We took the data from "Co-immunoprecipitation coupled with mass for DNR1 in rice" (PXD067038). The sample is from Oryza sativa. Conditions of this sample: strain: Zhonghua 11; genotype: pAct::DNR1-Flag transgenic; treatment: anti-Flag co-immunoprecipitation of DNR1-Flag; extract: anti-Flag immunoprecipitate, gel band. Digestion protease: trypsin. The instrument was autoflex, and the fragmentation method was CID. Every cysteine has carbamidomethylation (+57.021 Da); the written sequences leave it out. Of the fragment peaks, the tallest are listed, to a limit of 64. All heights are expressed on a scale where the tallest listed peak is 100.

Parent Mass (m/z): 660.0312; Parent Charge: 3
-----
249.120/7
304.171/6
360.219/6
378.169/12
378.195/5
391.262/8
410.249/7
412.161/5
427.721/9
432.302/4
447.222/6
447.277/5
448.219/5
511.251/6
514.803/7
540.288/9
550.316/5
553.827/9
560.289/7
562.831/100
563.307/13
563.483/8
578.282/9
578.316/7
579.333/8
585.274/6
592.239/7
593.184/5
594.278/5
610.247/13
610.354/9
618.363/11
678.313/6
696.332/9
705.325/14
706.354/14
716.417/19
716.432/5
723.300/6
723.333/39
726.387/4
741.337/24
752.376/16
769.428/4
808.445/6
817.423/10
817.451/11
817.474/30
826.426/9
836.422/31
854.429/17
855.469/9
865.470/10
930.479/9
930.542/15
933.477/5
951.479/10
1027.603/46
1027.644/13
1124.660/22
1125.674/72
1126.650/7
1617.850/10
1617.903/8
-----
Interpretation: FETLSYLPPLTVEDLLK
P(correct): 0.99
Error: +0.4 ppm
Backbone bonds with an ion: 8 of 16
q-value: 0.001
Precursor neutral mass: 1977.072 Da
Order not fixed by the main ion series: F1-T3, L4-S5, V12-K17
Assigned peaks:
-----
249.120/7 = a2
304.171/6 = unknown
360.219/6 = unknown
378.169/12 = b3
378.195/5 = unknown
391.262/8 = unknown
410.249/7 = unknown
412.161/5 = unknown
427.721/9 = unknown
432.302/4 = unknown
447.222/6 = unknown
447.277/5 = unknown
448.219/5 = unknown
511.251/6 = unknown
514.803/7 = unknown
540.288/9 = unknown
550.316/5 = unknown
553.827/9 = y10-H2O++
560.289/7 = unknown
562.831/100 = y10++
563.307/13 = unknown
563.483/8 = unknown
578.282/9 = b5
578.316/7 = unknown
579.333/8 = unknown
585.274/6 = unknown
592.239/7 = unknown
593.184/5 = unknown
594.278/5 = unknown
610.247/13 = unknown
610.354/9 = unknown
618.363/11 = unknown
678.313/6 = unknown
696.332/9 = unknown
705.325/14 = unknown
706.354/14 = unknown
716.417/19 = y6
716.432/5 = unknown
723.300/6 = unknown
723.333/39 = b6-H2O
726.387/4 = unknown
741.337/24 = b6
752.376/16 = unknown
769.428/4 = unknown
808.445/6 = unknown
817.423/10 = unknown
817.451/11 = unknown
817.474/30 = y7
826.426/9 = unknown
836.422/31 = b7-H2O
854.429/17 = b7
855.469/9 = unknown
865.470/10 = unknown
930.479/9 = unknown
930.542/15 = y8
933.477/5 = b8-H2O
951.479/10 = b8
1027.603/46 = y9
1027.644/13 = unknown
1124.660/22 = y10
1125.674/72 = unknown
1126.650/7 = unknown
1617.850/10 = unknown
1617.903/8 = unknown
-----